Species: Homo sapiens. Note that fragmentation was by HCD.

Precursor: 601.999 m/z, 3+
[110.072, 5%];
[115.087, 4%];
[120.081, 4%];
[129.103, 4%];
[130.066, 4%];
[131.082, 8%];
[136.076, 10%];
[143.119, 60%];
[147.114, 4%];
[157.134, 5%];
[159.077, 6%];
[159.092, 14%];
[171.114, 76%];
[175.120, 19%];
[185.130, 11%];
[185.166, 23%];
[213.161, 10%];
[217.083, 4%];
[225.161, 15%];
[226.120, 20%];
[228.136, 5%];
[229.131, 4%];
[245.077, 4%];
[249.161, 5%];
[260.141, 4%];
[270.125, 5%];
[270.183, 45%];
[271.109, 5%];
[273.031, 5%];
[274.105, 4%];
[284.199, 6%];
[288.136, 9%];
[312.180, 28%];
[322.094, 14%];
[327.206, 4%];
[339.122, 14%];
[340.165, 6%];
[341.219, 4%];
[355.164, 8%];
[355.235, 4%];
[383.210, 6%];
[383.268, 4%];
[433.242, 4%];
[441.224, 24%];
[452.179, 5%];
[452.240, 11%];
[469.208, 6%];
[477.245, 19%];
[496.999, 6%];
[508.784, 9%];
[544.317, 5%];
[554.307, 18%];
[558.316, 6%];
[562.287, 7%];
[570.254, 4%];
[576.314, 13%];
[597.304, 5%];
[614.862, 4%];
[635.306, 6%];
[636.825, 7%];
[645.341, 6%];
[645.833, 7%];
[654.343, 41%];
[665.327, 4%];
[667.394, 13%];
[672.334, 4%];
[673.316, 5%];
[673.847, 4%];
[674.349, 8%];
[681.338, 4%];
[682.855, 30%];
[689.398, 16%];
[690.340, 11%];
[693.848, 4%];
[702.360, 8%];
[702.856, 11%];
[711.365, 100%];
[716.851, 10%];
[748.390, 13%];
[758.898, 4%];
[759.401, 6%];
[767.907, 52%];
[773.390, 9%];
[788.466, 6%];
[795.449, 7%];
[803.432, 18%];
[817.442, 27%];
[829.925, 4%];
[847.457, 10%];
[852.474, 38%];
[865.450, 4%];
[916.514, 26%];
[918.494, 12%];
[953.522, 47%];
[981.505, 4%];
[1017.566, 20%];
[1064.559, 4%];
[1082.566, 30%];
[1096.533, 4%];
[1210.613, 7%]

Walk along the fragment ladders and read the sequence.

Precursor m/z 601.999 at 3+ works out to 1802.975 Da neutral mass.

Stepping through the y ions from the C-terminus, beginning from water plus a proton (19.018):
y1 175.120: +156.102 = R
y2 312.180: +137.060 = H
y3 441.224: +129.044 = E
y4 554.307: +113.083 = L/I
y5 667.394: +113.087 = L/I
y6 795.449: +128.055 = Q
y7 852.474: +57.025 = G
y8 953.522: +101.048 = T
y9 1082.566: +129.044 = E
Difference between MH+ and the last y ion: 721.42 = residues not identified by this step

In the b series, reading runs from the N-terminus and begins at a proton (1.007):
b2 171.114: +170.107 = maybe A + V, or G + L/I; order not shown
b3 270.183: +99.069 = V
b4 383.268: +113.085 = L/I

From b 383.268, y 1082.566 and the neutral mass: 339.16 = residues not identified by this step

Together the steps give [gap 170.107]VL[gap 339.16]ETGQLLEHR, with each open stretch written as its mass. Leu and Ile weigh the same, so both are written L.

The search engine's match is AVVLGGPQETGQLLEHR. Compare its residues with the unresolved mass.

170.107 = AV (calculated 170.106)
339.16 = GGPQ (calculated 339.154)
The whole peptide comes to 1802.964 Da, against 1802.975 measured.

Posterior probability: 0.99
Annotation: 110.072 H immonium, 131.082 internal-TG-CO, 143.119 a2, 159.077 internal-TG, 171.114 b2, 175.120 y1, 185.166 internal-VL-CO, 213.161 internal-VL, 226.120 internal-PQ, 228.136 internal-LGG, 270.183 b3, 312.180 y2, 327.206 internal-VLGG, 340.165 internal-GGPQ, 355.164 internal-PQE, 355.235 internal-QLL, 383.268 b4, 441.224 y3, 554.307 y4, 597.304 y10-NH3^2, 645.341 y11-H2O^2, 645.833 y11-NH3^2, 654.343 y11^2, 667.394 y5, 673.847 y12-H2O^2, 682.855 y12^2, 702.360 y13-H2O^2, 702.856 y13-NH3^2, 711.365 y13^2, 758.898 y14-H2O^2, 759.401 y14-H2O^2 iso1, 767.907 y14^2, 795.449 y6, 817.442 y15^2, 852.474 y7, 953.522 y8, 1064.559 y9-H2O, 1082.566 y9